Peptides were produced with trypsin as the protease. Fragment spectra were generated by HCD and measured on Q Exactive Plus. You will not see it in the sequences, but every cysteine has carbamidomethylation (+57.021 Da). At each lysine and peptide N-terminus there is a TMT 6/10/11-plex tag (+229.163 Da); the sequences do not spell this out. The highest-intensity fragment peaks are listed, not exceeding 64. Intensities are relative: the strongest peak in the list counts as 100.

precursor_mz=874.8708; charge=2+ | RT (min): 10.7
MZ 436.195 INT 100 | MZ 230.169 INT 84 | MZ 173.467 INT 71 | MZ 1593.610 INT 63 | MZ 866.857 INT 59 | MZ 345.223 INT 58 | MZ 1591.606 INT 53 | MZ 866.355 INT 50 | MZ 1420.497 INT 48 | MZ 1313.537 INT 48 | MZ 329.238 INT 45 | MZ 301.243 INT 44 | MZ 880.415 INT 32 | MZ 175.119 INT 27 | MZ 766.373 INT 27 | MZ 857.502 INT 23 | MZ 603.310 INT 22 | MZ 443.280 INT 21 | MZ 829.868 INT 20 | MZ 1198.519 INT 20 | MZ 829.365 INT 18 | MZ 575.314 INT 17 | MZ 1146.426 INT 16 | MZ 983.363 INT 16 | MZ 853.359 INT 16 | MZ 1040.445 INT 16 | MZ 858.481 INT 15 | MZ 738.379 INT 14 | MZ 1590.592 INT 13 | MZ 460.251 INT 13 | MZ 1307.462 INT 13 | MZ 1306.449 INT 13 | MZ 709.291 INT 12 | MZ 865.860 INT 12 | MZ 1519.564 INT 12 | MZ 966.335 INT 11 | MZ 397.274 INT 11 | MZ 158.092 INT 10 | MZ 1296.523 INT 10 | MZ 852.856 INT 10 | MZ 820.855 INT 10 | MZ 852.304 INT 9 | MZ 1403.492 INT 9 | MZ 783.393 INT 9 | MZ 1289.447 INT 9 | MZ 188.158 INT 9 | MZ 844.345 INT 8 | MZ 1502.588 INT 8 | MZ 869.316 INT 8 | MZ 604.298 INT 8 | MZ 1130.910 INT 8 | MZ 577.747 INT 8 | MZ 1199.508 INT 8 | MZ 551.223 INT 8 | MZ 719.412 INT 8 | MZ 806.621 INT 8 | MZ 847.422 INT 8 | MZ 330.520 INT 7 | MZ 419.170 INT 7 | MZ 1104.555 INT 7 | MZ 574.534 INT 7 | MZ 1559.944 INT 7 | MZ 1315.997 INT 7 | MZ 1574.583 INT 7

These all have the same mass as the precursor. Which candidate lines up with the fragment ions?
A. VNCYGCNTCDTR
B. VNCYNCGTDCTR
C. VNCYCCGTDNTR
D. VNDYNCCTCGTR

VNCYNCGTDCTR, choice B. Matched fragment ions of the b and y series: 11 for A, 17 for B, 9 for C and 5 for D.

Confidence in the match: confident, 99%
Ions assigned: 175.12 (y1) | 436.20 (y3) | 551.22 (y4) | 709.29 (y6) | 869.32 (y7) | 983.36 (y8) | 1146.43 (y9) | 1306.45 (y10) | 1420.50 (y11) | 329.24 (b1) | 443.28 (b2) | 603.31 (b3) | 766.37 (b4) | 880.42 (b5) | 1040.45 (b6) | 1198.52 (b8) | 1313.54 (b9) | 158.09 (y1-NH3) | 419.17 (y3-NH3) | 966.34 (y8-NH3) | 1296.52 (b9-NH3) | 301.24 (a1) | 575.31 (a3) | 738.38 (a4) | 865.86 (prec-H2O 2+) | 866.36 (prec-NH3 2+) | 230.17 (intact tag) | 866.86 (prec-NH3 2+ iso1) | 1307.46 (y10 iso1)